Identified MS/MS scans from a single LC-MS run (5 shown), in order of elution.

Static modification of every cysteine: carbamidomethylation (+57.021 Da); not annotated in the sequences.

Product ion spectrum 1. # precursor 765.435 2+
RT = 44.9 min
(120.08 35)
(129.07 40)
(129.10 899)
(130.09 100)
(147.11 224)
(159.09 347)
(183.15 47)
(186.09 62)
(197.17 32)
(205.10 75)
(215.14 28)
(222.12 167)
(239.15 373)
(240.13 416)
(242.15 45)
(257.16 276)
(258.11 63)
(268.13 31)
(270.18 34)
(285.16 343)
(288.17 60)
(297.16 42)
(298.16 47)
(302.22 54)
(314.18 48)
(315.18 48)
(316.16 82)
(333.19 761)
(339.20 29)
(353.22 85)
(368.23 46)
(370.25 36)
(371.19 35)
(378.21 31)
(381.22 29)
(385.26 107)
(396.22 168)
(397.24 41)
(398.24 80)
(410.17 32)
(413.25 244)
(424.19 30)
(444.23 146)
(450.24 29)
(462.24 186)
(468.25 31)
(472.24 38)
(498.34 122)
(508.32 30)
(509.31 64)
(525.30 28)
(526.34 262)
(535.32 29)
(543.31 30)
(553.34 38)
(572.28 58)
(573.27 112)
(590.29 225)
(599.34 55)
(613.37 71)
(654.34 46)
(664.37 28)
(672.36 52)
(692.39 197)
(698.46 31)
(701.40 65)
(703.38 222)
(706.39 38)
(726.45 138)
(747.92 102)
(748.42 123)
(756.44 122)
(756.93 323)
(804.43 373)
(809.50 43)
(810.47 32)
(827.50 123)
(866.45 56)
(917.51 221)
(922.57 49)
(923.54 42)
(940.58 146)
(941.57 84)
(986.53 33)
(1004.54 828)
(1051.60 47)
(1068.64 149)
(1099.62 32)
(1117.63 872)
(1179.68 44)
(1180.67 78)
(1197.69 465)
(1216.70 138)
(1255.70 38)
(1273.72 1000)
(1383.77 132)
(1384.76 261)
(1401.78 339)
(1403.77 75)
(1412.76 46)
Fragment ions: 1273.72 y11, 129.10 y1-H2O, 1117.63 y9, 1004.54 y8, 333.19 y2, 1197.69 b11, 240.13 b2-NH3, 239.15 b2-H2O, 804.43 y6, 159.09 W immonium, 285.16 internal-QGV, 1401.78 y12, 756.93 parent-NH3++, 257.16 b2, 526.34 b5, 1384.76 y12-NH3, 413.25 b4, 590.29 y4, 147.11 y1, 703.38 y5, 917.51 y7, 692.39 b12++, 462.24 y3, 396.22 b4-NH3, 1068.64 b10, 444.23 y3-H2O, 940.58 b9, 726.45 b7, 1216.70 y10, 1383.77 b12, 827.50 b8, 756.44 parent-H2O++, 498.34 a5, 573.27 y4-NH3, 385.26 a4, 130.09 y1-NH3, 316.16 y2-NH3, 398.24 internal-QGVI, 1180.67 b11-NH3, 613.37 b6, 701.40 y12++, 509.31 b5-NH3, 258.11 internal-QE, 186.09 internal-QG, 572.28 y4-H2O, 599.34 b11++, 922.57 b9-H2O, 315.18 y2-H2O, 314.18 b3, 242.15 internal-LQ, 1179.68 b11-H2O, 809.50 b8-H2O, 297.16 b3-NH3, 1255.70 y11-H2O, 472.24 internal-TLQE, 371.19 internal-LQE, 270.18 internal-GVI, 986.53 y8-H2O, 1099.62 y9-H2O, 810.47 b8-NH3, 698.46 a7, 508.32 b5-H2O, 215.14 internal-LT
Hits: {"KQGVISLTLQEWK": "99%"}
Calculated monoisotopic mass: 1528.8613 Da; Protein: EP300-interacting inhibitor of differentiation 3 (EID3, Q8N140); Residues: 303-315; Stretches of unproven order: none

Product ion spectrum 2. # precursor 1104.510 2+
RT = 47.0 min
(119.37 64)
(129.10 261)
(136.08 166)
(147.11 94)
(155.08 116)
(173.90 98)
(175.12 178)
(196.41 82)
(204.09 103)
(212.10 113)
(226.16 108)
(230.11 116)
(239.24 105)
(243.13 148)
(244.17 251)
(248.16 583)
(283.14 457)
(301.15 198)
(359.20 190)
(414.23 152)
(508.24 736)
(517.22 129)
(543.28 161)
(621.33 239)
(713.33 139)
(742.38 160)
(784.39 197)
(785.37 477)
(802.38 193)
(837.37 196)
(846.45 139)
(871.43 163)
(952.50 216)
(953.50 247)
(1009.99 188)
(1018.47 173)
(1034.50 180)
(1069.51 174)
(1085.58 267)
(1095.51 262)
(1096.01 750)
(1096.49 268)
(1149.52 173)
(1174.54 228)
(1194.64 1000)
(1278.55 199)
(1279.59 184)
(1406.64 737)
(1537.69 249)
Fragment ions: 1096.01 parent-NH3++, 1406.64 y11, 508.24 y4, 248.16 y2, 283.14 b3-H2O, 1095.51 parent-H2O++, 129.10 y1-H2O, 1537.69 y12, 621.33 y5, 1174.54 b10, 1278.55 y10, 301.15 b3, 784.39 y6, 802.38 b7, 359.20 y3-H2O, 1034.50 y8, 1018.47 y16++, 1149.52 y9, 136.08 Y immonium, 871.43 y7, 543.28 b5, 414.23 b4, 243.13 internal-LE, 155.08 b2-H2O, 230.11 internal-TQ, 212.10 internal-TQ-H2O, 147.11 y1
Hits: {"ATQLEQMKEDYSYIMETK": "99%"}
Calculated monoisotopic mass: 2207.0126 Da; Protein: Structural maintenance of chromosomes protein 6 (SMC6, Q96SB8); Residues: 213-230; Stretches of unproven order: A1-T2, M15-E16

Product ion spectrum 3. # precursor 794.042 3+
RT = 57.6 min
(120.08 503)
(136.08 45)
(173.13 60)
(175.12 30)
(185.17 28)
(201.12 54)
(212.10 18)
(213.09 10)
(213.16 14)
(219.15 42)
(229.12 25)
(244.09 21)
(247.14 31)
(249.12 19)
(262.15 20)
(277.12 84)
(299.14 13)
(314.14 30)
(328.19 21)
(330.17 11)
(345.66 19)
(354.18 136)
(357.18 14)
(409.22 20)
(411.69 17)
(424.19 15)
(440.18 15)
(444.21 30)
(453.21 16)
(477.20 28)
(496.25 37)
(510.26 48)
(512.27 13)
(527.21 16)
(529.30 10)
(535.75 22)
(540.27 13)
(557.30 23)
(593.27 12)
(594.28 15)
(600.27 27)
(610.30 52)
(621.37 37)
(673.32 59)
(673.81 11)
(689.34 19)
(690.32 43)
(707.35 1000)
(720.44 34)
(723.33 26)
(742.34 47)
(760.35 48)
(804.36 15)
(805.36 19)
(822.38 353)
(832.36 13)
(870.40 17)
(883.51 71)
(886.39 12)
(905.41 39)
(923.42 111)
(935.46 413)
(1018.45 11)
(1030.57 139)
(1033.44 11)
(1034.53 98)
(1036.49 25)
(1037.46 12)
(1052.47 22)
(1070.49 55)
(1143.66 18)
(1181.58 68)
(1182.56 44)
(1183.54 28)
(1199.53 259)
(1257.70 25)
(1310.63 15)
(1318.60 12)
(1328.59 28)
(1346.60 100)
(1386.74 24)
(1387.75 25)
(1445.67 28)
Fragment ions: 707.35 y6, 120.08 F immonium, 935.46 y8, 822.38 y7, 1199.53 b10, 354.18 y6++, 923.42 b8, 1346.60 b11, 1034.53 y9, 277.12 internal-FE, 673.32 b6, 1070.49 b9, 610.30 y5, 510.26 internal-PDTPV, 760.35 b7, 742.34 b7-H2O, 136.08 Y immonium, 690.32 y6-NH3, 219.15 internal-FV-CO, 905.41 b8-H2O, 496.25 y4, 247.14 internal-FV, 175.12 y1, 314.14 internal-PDT, 185.17 internal-VI-CO, 1445.67 b12, 1328.59 b11-H2O, 477.20 b4, 723.33 internal-PVSYFE, 229.12 internal-ID, 1052.47 b9-H2O, 328.19 internal-VID, 262.15 y2, 409.22 y3, 345.66 y6-NH3++, 249.12 internal-FE-CO, 689.34 y6-H2O, 805.36 y7-NH3, 212.10 internal-PN, 411.69 y7++, 527.21 internal-SYFE, 804.36 y7-H2O, 424.19 internal-FEF, 1310.63 y11, 213.16 internal-VI, 299.14 internal-PNS, 1318.60 a11, 593.27 y5-NH3, 213.09 internal-PD
Hits: {"YPDTPVSYFEFVIDPNSFSR": "98%"}
Calculated monoisotopic mass: 2379.1059 Da; Protein: EP300-interacting inhibitor of differentiation 3 (EID3, Q8N140); Residues: 235-254; Stretches of unproven order: Y1-T4, P5-V6
Likely interfering peptide: TVENIFYVSFIVR, charge 2, m/z 793.93; its peaks: 201.12 b2, 330.17 b3, 444.21 b4, 557.30 b5, 621.37 y5, 720.44 y6, 883.51 y7, 1030.57 y8, 1143.66 y9, 1257.70 y10, 1386.74 y11

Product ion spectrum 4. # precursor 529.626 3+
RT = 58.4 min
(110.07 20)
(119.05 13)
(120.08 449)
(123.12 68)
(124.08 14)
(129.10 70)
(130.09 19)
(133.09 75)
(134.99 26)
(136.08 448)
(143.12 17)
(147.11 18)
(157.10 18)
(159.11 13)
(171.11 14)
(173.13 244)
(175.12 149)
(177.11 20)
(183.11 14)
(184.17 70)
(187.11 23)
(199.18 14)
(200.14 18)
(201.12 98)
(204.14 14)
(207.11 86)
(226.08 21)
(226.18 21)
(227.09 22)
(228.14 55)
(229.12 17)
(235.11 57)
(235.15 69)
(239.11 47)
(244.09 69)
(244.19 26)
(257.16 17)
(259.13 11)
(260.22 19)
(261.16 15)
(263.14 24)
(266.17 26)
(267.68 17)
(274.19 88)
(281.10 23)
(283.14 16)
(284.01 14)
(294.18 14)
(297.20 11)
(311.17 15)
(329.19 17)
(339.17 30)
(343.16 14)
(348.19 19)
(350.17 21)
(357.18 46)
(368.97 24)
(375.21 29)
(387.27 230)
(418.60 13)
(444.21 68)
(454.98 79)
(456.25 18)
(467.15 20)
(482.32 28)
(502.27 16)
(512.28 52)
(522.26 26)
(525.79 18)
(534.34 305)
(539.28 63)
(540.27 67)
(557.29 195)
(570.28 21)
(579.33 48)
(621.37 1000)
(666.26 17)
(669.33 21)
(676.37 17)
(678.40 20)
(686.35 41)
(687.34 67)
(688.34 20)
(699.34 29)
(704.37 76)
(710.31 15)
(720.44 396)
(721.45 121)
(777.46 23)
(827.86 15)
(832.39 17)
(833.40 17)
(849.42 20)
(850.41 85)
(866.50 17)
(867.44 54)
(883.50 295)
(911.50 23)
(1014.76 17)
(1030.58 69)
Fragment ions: 621.37 y5, 120.08 F immonium, 136.08 Y immonium, 720.44 y6, 534.34 y4, 883.50 y7, 173.13 a2, 387.27 y3, 557.29 b5, 175.12 y1, 201.12 b2, 274.19 y2, 207.11 internal-SF-CO, 850.41 b7-NH3, 704.37 b6, 235.15 internal-YV-CO, 1030.58 y8, 244.09 internal-EN, 444.21 b4, 687.34 b6-NH3, 540.27 b5-NH3, 539.28 b5-H2O, 235.11 internal-SF, 228.14 internal-NI, 867.44 b7, 357.18 internal-ENI, 686.35 b6-H2O, 339.17 internal-ENI-H2O, 375.21 internal-NIF, 263.14 internal-YV, 187.11 internal-VS, 226.08 internal-EN-H2O, 350.17 internal-YVS, 849.42 b7-H2O, 348.19 internal-SFI, 200.14 internal-NI-CO, 676.37 a6, 257.16 y2-NH3, 229.12 internal-VE, 267.68 y4++, 261.16 internal-IF, 183.11 b2-H2O, 343.16 internal-VEN, 159.11 internal-VS-CO
Hits: {"TVENIFYVSFIVR": "99%"}
Calculated monoisotopic mass: 1585.8504 Da; Protein: EP300-interacting inhibitor of differentiation 3 (EID3, Q8N140); Residues: 255-267; Stretches of unproven order: T1-V2, E3-N4

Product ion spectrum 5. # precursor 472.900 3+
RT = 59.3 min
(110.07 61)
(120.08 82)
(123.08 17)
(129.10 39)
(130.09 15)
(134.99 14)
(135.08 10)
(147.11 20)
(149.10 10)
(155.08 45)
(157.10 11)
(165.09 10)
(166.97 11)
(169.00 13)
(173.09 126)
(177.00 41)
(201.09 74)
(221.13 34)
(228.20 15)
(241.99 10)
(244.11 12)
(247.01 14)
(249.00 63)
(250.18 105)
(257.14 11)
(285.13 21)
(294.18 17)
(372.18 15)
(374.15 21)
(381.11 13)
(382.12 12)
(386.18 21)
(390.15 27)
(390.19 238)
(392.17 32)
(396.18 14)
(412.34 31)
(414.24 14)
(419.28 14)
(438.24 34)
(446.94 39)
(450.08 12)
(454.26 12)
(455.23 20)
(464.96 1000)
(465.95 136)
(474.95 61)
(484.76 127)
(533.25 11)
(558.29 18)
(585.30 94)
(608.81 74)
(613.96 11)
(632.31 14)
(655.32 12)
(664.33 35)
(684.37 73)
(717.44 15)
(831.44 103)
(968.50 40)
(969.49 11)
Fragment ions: 484.76 y8++, 173.09 a2, 831.44 y7, 585.30 y5, 120.08 F immonium, 201.09 b2, 608.81 y10++, 684.37 y6, 110.07 H immonium, 968.50 y8, 129.10 y1-H2O, 664.33 y11-H2O++, 438.24 y4, 386.18 internal-TFH, 147.11 y1, 558.29 y9++, 294.18 y2, 130.09 y1-NH3, 533.25 internal-TFHF
Hits: {"AETFHFVFGSFK": "99%"}
Calculated monoisotopic mass: 1415.6874 Da; Protein: EP300-interacting inhibitor of differentiation 3 (EID3, Q8N140); Residues: 165-176; Stretches of unproven order: A1-E2, G9-S10

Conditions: The sample originates from Homo sapiens. The protease here was trypsin. MS/MS fragmentation: HCD.